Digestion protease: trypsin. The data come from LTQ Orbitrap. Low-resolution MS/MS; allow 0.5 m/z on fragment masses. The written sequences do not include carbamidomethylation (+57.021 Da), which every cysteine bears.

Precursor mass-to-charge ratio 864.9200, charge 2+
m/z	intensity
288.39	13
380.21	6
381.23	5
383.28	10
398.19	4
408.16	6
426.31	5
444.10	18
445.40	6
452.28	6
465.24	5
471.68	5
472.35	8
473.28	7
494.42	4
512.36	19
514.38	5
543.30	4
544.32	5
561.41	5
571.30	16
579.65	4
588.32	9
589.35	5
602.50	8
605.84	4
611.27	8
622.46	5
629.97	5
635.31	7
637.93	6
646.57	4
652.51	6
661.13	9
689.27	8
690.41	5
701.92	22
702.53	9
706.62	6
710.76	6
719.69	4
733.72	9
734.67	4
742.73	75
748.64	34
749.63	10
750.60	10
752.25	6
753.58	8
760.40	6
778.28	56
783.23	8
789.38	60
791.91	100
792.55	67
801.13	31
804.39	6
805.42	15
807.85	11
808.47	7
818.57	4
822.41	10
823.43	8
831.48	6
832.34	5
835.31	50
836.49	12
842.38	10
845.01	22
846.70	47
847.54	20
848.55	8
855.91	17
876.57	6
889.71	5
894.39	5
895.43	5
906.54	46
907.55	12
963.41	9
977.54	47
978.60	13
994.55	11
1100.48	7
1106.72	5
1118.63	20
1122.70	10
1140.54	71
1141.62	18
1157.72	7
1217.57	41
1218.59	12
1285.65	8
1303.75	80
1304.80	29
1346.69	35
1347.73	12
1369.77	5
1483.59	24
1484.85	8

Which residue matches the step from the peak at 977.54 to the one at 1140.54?
The gap is 163.00, which matches tyrosine (Y), residue mass 163.06.

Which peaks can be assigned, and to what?
791.91 = b(15)++, 1303.75 = y(11), 742.73 = b(14)++, 1140.54 = y(10), 835.31 = y(7), 977.54 = y(9), 906.54 = y(8), 1217.57 = b(12), 1346.69 = b(13), 748.64 = y(6), 1304.80 = y(11) 13C, 1483.59 = b(14), 701.92 = y(12)++, 1118.63 = b(11), 512.36 = y(4), 1141.62 = y(10) 13C, 855.91 = precursor-H2O++, 571.30 = b(6)-H2O, 805.42 = b(8)-H2O, 978.60 = y(9) 13C, 907.55 = y(8) 13C, 1347.73 = b(13) 13C, 836.49 = y(7) 13C, 1218.59 = b(12) 13C, 807.85 = y(14)++, 1122.70 = y(10)-H2O, 383.28 = y(3), 749.63 = y(6) 13C, 963.41 = b(10)-H2O, 1285.65 = y(11)-H2O, 611.27 = y(5), 1100.48 = b(11)-H2O, 876.57 = b(9)-H2O, 752.25 = b(7), 408.16 = b(5)-H2O, 652.51 = y(11)++, 426.31 = b(5), 561.41 = a(6), 894.39 = b(9), 398.19 = a(5), 494.42 = y(4)-H2O, 818.57 = y(7)-NH3

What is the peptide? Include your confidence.
- GGPDVYYAASHVEHVK	99%

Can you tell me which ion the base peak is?
The peak at m/z 791.91 is the ion b(15)++, which here means the first 15 residues (GGPDVYYAASHVEHV), charge 2+.

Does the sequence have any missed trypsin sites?
No site was missed.

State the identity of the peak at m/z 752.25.
The ion b(7) accounts for m/z 752.25: the first 7 residues (GGPDVYY), charge 1+.